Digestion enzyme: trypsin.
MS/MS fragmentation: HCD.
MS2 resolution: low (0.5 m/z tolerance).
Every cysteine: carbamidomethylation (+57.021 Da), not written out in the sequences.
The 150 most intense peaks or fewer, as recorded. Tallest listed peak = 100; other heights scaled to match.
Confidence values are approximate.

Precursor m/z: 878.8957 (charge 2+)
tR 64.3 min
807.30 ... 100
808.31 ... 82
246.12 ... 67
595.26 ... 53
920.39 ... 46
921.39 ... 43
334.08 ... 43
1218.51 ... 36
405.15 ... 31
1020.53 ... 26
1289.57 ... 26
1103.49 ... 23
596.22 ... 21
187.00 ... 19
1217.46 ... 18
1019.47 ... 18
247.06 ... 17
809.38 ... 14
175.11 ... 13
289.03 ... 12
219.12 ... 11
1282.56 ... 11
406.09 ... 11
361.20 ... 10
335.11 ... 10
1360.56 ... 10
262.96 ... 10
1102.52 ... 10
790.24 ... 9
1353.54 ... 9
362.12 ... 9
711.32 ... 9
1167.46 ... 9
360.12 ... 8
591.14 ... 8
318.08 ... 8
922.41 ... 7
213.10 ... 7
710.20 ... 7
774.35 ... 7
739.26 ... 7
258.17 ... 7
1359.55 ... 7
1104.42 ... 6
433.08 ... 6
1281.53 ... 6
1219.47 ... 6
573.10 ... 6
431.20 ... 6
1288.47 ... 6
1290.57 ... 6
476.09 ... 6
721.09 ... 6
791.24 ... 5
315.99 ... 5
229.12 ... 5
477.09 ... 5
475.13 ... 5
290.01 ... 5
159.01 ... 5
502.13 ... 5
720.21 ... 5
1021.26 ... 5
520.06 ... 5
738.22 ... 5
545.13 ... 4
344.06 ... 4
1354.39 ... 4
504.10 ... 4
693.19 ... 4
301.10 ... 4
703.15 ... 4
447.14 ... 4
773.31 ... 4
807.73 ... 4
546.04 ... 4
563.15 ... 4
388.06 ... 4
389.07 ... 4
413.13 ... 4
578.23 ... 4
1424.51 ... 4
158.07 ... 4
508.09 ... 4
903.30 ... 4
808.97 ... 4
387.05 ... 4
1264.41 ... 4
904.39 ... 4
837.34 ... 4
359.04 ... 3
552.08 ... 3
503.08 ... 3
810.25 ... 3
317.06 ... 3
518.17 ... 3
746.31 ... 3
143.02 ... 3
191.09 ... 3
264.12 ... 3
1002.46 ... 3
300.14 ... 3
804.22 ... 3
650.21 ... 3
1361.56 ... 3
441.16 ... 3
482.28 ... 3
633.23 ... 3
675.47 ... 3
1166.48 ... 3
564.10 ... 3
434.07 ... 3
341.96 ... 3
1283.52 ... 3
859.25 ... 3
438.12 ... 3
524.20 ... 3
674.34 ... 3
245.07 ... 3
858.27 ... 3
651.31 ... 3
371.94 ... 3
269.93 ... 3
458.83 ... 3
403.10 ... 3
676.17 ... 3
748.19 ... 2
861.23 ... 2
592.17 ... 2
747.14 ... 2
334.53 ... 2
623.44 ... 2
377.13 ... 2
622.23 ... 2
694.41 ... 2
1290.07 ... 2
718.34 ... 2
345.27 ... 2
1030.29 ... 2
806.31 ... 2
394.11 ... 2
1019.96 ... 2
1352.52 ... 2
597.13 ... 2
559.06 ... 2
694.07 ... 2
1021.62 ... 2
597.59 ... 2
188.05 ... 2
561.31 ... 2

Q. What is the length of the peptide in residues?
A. 16 residues.

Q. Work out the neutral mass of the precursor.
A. Subtract 1.00728 from the m/z and multiply the result by 2: 1755.777 Da.

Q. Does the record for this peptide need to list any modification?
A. Yep: oxidation on M7.

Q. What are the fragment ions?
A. 175.11 (y1+ +R), 246.12 (y2+ +A), 361.20 (y3+ +D), 595.26 (y5+ +SF), 807.30 (y7+ +PD), 920.39 (y8+ +L), 1019.47 (y9+ +V), 1166.48 (y10+ +M[Oxidation]), 1281.53 (y11+ +D), 1352.52 (y12+ +A), 187.00 (b2+ +DA), 334.08 (b3+ +F), 405.15 (b4+ +A), 476.09 (b5+ +A), 591.14 (b6+ +D), 738.22 (b7+ +M[Oxidation]), 837.34 (b8+ +V), 158.07 (y1-NH3+), 229.12 (y2-NH3+), 578.23 (y5-NH3+), 790.24 (y7-NH3+), 1002.46 (y9-NH3+), 315.99 (b3-H2O+), 387.05 (b4-H2O+), 573.10 (b6-H2O+), 720.21 (b7-H2O+), 159.01 (a2+), 377.13 (a4+), 406.09 (b4+ 13C), 592.17 (b6+ 13C), 596.22 (y5+ 13C), 791.24 (y7-NH3+ 13C)

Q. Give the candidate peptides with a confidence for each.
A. DAFAADM[Oxidation]VLPDSFDAR
Probability correct: 99%

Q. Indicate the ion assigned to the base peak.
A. Identity of m/z 807.30: y7+ - the last 7 residues (PDSFDAR), charge 1+.

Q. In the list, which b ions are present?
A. b2, b3, b4, b5, b6, b7 and b8.

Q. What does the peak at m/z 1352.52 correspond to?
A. Peak at m/z 1352.52, assigned y12+: the last 12 residues (ADMVLPDSFDAR), charge 1+.

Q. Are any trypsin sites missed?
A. No site was missed.